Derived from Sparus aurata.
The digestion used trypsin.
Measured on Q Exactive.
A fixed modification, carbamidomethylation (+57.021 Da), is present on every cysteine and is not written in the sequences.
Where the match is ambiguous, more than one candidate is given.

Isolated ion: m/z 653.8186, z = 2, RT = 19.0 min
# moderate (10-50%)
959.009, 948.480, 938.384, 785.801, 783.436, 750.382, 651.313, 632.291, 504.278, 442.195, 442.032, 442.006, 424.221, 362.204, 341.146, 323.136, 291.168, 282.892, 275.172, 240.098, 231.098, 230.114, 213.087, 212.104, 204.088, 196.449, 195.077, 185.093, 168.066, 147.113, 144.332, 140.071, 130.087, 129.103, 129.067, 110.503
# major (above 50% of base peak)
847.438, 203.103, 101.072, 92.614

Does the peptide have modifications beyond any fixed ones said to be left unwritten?
Yes. To be listed: oxidation on M7.

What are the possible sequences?
1. ETQTPVM(+15.99)TQQK	0.99

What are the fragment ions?
101.072 imm. Q, 129.103 y_1-H2O, 130.087 y_1-NH3, 147.113 y_1, 203.103 a_2, 213.087 b_2-H2O, 231.098 b_2, 275.172 y_2, 341.146 b_3-H2O, 424.221 y_7(2+), 442.195 b_4-H2O, 504.278 y_4, 651.313 y_5, 750.382 y_6, 783.436 y_7-CH4SO, 847.438 y_7, 948.480 y_8

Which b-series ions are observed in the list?
b2.

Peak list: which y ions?
y1, y2, y4, y5, y6, y7 and y8.

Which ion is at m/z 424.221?
m/z 424.221, ion y_7(2+), the last 7 residues (PVMTQQK), charge 2+.